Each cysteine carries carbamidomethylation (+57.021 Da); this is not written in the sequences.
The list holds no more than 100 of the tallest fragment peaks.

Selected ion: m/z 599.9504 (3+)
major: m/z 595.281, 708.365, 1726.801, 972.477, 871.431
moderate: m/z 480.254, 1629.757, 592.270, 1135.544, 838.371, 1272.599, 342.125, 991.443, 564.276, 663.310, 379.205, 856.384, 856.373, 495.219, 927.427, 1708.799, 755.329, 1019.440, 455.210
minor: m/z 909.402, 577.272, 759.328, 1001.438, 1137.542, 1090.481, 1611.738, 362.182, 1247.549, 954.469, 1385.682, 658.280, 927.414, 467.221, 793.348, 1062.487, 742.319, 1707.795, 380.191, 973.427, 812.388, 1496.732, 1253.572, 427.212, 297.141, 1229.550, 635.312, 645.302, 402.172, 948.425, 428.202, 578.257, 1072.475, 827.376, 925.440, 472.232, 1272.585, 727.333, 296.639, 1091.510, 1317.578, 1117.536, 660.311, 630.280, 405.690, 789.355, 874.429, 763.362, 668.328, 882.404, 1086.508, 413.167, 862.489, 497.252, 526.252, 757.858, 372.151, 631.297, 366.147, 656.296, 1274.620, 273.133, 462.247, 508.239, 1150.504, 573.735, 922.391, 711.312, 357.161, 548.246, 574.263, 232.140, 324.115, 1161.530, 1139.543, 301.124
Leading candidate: APDELHYTYLDTFGR
Assignment confidence: 0.99
Mods: none; Formula: C82H116N20O26; Monoisotopic mass: 1796.8370 Da; Bonds covered: 13 of 14; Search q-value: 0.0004; From protein: Dolichyl-diphosphooligosaccharide--protein glycosyltransferase subunit 1 (Rpn1, Q91YQ5); Species: Mus musculus
Fragment annotation:
- y2+, 232.140
- y3-NH3+, 362.182
- y3+, 379.205
- int(ELH), 380.191
- b4+, 413.167
- y7-H2O++, 427.212
- b8-H2O++, 455.210
- y4-H2O+, 462.247
- y4+, 480.254
- int(DELH), 495.219
- b5-H2O+, 508.239
- b5+, 526.252
- y5-H2O+, 577.272
- y5-NH3+, 578.257
- int(PDELH), 592.270
- y5+, 595.281
- a6+, 635.312
- b6-H2O+, 645.302
- b6+, 663.310
- y6+, 708.365
- y12++, 757.858
- y7+, 871.431
- b8-H2O+, 909.402
- b8+, 927.427
- y8-H2O+, 954.469
- y8+, 972.477
- a9+, 1062.487
- b9-H2O+, 1072.475
- b9+, 1090.481
- y9-H2O+, 1117.536
- y9+, 1135.544
- y10+, 1272.599
- y11+, 1385.682
- y12-H2O+, 1496.732
- y13-H2O+, 1611.738
- y13+, 1629.757
- y14-H2O+, 1708.799
- y14+, 1726.801

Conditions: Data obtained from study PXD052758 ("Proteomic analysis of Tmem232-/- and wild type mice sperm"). Sample source (organism): Mus musculus. Conditions of this sample: material: sperm from caudal epididymis; time: 8 weeks old; multiplexed genotypes: Tmem232 knockout and wild type. Peptides were produced with trypsin as the protease. Data acquired on timsTOF Pro. Peaks come from MaxQuant's processed lists, in which most multiply charged fragments are given as 1+.